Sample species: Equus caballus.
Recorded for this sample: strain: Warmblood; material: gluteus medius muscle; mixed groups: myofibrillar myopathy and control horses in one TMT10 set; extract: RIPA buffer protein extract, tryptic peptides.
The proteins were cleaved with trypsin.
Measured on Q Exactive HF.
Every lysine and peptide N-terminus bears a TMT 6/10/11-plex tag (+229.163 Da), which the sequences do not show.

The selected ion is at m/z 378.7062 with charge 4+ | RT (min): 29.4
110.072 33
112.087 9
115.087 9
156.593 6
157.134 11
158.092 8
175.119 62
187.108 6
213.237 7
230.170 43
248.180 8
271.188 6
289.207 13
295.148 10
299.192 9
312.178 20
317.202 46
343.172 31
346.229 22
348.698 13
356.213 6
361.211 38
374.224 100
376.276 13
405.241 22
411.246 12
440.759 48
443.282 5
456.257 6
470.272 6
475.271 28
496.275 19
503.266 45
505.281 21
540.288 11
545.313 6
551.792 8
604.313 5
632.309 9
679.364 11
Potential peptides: {"SGEEAIREVHR": 0.99}
Modifications: only the fixed ones; Formula: C60[13C]4H107N20[15N]O21; Monoisotopic mass: 1510.8055 Da; Error: -6.5 ppm; Protein: Tubulin polymerization promoting protein (TPPP, A0A9L0RJA0); Location: 183-193; Residues the ladder does not order: none
Peaks accounted for:
110.072,Imm-H
112.087,Imm-R-NH3
156.593,y2++
158.092,y1-NH3
175.119,y1
230.170,whole tag
289.207,a1
295.148,y2-NH3
312.178,y2
317.202,b1
346.229,a2
348.698,y5++
356.213,b2-H2O
374.224,b2
405.241,y6++
411.246,y3
440.759,y7++
470.272,internal EAIR
475.271,a3
496.275,y8-H2O++
503.266,b3
505.281,y8++
540.288,y4
604.313,a4
632.309,b4
679.364,y5-NH3